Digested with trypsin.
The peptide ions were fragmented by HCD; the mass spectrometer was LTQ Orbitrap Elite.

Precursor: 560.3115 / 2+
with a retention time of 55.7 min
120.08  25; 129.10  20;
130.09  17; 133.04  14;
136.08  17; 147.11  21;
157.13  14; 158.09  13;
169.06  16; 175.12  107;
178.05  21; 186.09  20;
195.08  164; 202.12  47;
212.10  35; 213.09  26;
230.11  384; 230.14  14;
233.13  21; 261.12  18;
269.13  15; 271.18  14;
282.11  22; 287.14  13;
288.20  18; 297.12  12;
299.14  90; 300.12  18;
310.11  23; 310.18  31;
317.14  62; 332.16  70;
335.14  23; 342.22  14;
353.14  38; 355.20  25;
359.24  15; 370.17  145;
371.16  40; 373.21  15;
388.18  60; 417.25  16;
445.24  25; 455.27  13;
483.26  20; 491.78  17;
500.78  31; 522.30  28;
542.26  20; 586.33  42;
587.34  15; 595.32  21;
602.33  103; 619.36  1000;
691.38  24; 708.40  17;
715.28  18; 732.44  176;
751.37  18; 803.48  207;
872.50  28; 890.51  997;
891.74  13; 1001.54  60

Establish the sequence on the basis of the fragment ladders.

The precursor at m/z 560.3115 with charge 2+ has a neutral mass of 1118.608 Da.

The y ions, taken from the C-terminus, build up from water plus a proton (19.018):
y1 175.12: +156.10 = R
y2 288.20: +113.08 = L/I
y3 359.24: +71.04 = A
y4 522.30: +163.06 = Y
y5 619.36: +97.06 = P
y6 732.44: +113.08 = L/I
y7 803.48: +71.04 = A
y8 890.51: +87.03 = S
From the last y ion to the whole peptide (MH+): 229.11 = a gap that fits Q + T (order open)

b series read N-terminus first; origin at a proton (1.007):
b2 230.11: +229.10 = a gap that fits Q + T (order open)
b3 317.14: +87.03 = S
b4 388.18: +71.04 = A

These steps get as far as <229.10>SALPYALR, leaving the gaps open. I and L are not distinguished.

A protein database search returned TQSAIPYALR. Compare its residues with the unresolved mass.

TQ accounts for the 229.10 gap (calc. 229.106).
Its calculated mass is 1118.608 Da, and the precursor gives 1118.608.

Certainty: very high
Interpreted peaks:
- Y immonium, 136.08
- y1-NH3, 158.09
- y1, 175.12
- a2, 202.12
- b2-H2O, 212.10
- b2-NH3, 213.09
- b2, 230.11
- internal PY-CO, 233.13
- internal PY, 261.12
- internal QSA-H2O, 269.13
- y2-NH3, 271.18
- internal QSA, 287.14
- y2, 288.20
- b3-H2O, 299.14
- b3-NH3, 300.12
- y5++, 310.18
- b3, 317.14
- internal PYA, 332.16
- y3, 359.24
- b4-H2O, 370.17
- b4-NH3, 371.16
- b4, 388.18
- internal AIPY, 445.24
- b5-H2O, 483.26
- y9-H2O++, 500.78
- y4, 522.30
- y5-NH3, 602.33
- y5, 619.36
- y6, 732.44
- y7, 803.48
- y8-H2O, 872.50
- y8, 890.51
- y9-NH3, 1001.54